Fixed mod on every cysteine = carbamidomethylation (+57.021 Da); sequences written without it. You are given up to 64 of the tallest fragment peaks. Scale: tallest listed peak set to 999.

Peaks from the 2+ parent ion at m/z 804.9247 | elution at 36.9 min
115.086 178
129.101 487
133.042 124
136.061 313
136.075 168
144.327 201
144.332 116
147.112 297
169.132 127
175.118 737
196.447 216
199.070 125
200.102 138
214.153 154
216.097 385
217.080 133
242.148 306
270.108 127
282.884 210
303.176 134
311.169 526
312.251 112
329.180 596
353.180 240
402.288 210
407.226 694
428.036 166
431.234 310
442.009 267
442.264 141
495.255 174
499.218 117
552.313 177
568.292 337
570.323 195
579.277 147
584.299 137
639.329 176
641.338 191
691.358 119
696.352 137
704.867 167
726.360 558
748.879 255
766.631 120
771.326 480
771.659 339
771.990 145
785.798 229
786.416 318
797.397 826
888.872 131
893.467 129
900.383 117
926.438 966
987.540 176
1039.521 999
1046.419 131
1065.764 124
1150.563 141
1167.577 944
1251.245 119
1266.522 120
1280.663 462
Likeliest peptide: LSQLQLEASAHQQR
Confidence in the match: 99%
Modifications: none
Molecular formula: C67H113N23O23
Theoretical neutral mass: 1607.8380 Da
Mass error: -1.9 ppm
Explained intensity: 53%
Cleavages seen: 12 of 13
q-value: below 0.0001
Source protein: peptidylprolyl isomerase (FKBP15, A0A671YV90)
Protein positions: 745-758
Organism: Sparus aurata
Peak annotations: 175.12 y1, 214.15 int. QL-CO, 216.10 int. SQ, 242.15 int. QL, 303.18 y2, 311.17 b3-H2O, 329.18 b3, 431.23 y3, 442.26 b4, 552.31 b5-H2O, 568.29 y4, 570.32 b5, 584.30 y10²⁺, 639.33 y5, 696.35 y12-NH3²⁺, 704.87 y12²⁺, 726.36 y6, 797.40 y7, 926.44 y8, 1039.52 y9, 1150.56 y10-NH3, 1167.58 y10, 1280.66 y11

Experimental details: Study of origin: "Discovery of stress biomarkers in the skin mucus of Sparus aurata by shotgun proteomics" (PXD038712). Sample from Sparus aurata. Recorded for this sample: material: skin mucus; treatment: hypoxia. Protease for the digest: trypsin. Instrument used: Q Exactive.